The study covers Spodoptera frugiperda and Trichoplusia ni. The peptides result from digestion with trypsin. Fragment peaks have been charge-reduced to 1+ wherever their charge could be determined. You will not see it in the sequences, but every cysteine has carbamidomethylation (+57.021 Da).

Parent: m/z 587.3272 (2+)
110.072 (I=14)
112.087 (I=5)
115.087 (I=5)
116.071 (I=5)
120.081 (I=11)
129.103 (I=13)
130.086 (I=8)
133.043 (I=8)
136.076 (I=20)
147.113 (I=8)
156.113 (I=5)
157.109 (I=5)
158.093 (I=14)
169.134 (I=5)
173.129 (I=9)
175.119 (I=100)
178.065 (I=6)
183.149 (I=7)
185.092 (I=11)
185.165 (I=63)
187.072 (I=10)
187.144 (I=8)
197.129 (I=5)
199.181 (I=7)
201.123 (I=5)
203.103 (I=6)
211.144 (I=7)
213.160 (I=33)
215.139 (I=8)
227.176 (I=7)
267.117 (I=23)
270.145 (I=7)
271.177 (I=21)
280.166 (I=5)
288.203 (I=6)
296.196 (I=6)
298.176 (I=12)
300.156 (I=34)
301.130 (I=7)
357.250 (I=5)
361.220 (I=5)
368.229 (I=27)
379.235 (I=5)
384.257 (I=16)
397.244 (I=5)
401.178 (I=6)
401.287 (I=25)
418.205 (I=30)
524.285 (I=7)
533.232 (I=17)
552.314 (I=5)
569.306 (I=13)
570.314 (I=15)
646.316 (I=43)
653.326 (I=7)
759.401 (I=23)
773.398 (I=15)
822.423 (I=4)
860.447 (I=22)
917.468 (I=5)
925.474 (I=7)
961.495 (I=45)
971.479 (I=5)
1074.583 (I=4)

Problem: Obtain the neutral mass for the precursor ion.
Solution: (m/z − 1.00728) × 2 = 1172.640 Da.

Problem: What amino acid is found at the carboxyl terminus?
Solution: Arginine, i.e. R.

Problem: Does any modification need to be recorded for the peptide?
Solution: No, there is none to report.

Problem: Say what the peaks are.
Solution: 175.119 = y1; 418.205 = y3; 533.232 = y4; 646.316 = y5; 759.401 = y6; 860.447 = y7; 961.495 = y8; 1074.583 = y9; 213.160 = b2; 157.109 = y1-18; 158.093 = y1-17; 401.178 = y3-17; 296.196 = b3-18; 397.244 = b4-18; 185.165 = a2; 185.092 = internal-TT-18; 187.144 = internal-LT-28; 197.129 = internal-LT-18; 199.181 = internal-IL-28; 203.103 = internal-TT; 215.139 = internal-LT; 227.176 = internal-IL; 112.087 = imm(R-17)

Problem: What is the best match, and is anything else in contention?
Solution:
1) VLTTILDNER: 0.99

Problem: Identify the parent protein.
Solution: HEAT repeat-containing protein 6 (LOC118268853, A0A9R0EJV1, Spodoptera frugiperda), residues 484 to 493 (not unique: other genes encoding it, 1).